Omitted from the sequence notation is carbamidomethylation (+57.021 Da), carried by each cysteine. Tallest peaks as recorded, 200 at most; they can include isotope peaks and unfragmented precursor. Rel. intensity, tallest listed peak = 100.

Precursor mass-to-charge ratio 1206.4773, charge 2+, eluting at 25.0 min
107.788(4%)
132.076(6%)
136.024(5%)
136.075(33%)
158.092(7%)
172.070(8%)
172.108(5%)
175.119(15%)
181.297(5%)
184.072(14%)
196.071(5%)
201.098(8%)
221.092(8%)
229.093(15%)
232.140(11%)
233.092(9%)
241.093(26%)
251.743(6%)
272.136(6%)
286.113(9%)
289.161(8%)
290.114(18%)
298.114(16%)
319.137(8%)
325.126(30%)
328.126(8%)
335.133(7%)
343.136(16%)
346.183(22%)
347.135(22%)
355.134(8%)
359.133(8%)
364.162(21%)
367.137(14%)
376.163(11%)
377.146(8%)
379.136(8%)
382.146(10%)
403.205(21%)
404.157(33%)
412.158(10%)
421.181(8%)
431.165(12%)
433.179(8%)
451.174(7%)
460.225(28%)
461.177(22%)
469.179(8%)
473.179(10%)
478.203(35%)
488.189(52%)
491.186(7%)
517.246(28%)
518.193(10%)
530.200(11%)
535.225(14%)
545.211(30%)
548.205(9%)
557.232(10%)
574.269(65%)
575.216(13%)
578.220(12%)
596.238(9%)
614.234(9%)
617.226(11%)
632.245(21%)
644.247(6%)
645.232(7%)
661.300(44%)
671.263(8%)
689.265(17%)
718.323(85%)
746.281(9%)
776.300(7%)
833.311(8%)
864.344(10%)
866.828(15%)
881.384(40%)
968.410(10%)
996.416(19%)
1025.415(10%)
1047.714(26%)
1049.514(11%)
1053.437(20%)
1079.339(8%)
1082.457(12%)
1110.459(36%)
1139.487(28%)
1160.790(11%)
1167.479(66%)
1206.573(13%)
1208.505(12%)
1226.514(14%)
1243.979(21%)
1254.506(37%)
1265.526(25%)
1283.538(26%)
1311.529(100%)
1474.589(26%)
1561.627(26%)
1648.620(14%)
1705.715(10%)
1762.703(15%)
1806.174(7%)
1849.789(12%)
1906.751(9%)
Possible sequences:
- GGGGGGYGSGGSSYGSGGGS[Formyl]YGSGGGGGGGR (probable)
Mods: formylation on S20; Chemical formula: C94H134N34O42; Calculated monoisotopic mass: 2410.9395 Da; Cleavages seen: 25 of 30; Source protein: Keratin, type II cytoskeletal 1 (KRT1, P04264); Position in protein: 519-549; Organism: Homo sapiens; Order taken from the database: G8-S9, G10-S12
Fragment ions: y1 at 175.119; y2 at 232.140; y3 at 289.161; y4 at 346.183; y5 at 403.205; y6 at 460.225; y7 at 517.246; y8 at 574.269; y9 at 661.300; y10 at 718.323; y11 at 881.384; y12 at 996.416; y13 at 1053.437; y14 at 1110.459; y15 at 1167.479; y16 at 1254.506; y17 at 1311.529; y18 at 1474.589; y19 at 1561.627; y22 at 1762.703; y24 at 1906.751; b3 at 172.070; b4 at 229.093; b5 at 286.113; b6 at 343.136; y1-NH3 at 158.092; y3-NH3 at 272.136; b6-H2O at 325.126; b7-H2O at 488.189; b8-H2O at 545.211; b9-H2O at 632.245; b10-H2O at 689.265; b11-H2O at 746.281; b12-H2O at 833.311; a4 at 201.098; int(GY) at 221.092; int(GGGY) at 335.133; immonium Y at 136.075

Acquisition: Source species: Mus musculus. Recorded for this sample: material: keratinocytes; genotype: Cre-inducible TurboID-MAP3K1 transgenic. Digestion enzyme: trypsin. How were the spectra acquired? On Orbitrap Eclipse, using HCD.